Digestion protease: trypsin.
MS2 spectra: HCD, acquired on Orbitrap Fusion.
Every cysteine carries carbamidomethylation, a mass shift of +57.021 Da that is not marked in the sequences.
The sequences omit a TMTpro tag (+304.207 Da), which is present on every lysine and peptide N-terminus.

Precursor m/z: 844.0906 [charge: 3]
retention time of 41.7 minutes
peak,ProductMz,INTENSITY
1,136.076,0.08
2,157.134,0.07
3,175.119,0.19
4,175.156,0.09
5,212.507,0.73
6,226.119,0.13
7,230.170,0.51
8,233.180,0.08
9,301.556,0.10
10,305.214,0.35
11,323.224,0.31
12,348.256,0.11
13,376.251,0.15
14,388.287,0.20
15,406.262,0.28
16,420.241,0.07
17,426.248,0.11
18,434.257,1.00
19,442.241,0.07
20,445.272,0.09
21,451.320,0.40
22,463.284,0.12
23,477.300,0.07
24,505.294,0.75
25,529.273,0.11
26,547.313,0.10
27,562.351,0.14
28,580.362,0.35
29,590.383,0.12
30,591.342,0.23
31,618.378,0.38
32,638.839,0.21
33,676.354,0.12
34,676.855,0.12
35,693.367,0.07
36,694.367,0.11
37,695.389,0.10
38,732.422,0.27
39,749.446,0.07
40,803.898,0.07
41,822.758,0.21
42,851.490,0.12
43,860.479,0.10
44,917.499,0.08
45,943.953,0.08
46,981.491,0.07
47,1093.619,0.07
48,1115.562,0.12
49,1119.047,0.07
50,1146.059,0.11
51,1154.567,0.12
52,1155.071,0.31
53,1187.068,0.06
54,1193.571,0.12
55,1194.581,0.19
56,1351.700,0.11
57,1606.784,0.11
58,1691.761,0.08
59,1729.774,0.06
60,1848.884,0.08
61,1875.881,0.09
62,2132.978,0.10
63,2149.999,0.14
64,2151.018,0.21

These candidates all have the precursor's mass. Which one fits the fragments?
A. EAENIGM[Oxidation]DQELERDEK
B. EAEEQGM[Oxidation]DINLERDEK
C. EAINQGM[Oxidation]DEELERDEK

Final answer: C, EAINQGM[Oxidation]DEELERDEK.

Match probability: 99%
Interpreted peaks:
451.320 y1
580.362 y2
695.389 y3
851.490 y4
426.248 y4 2+
1093.619 y6
547.313 y6 2+
1351.700 y8
676.354 y8 2+
434.257 b1
505.294 b2
618.378 b3
732.422 b4
860.479 b5
917.499 b6
562.351 y2-H2O
1606.784 y11-CH4SO
1848.884 y13-CH4SO
1115.562 b8-CH4SO
406.262 a1
477.300 a2
590.383 a3
822.758 precursor-CH4SO 3+
305.214 intact tag
676.855 y8 2+ isotope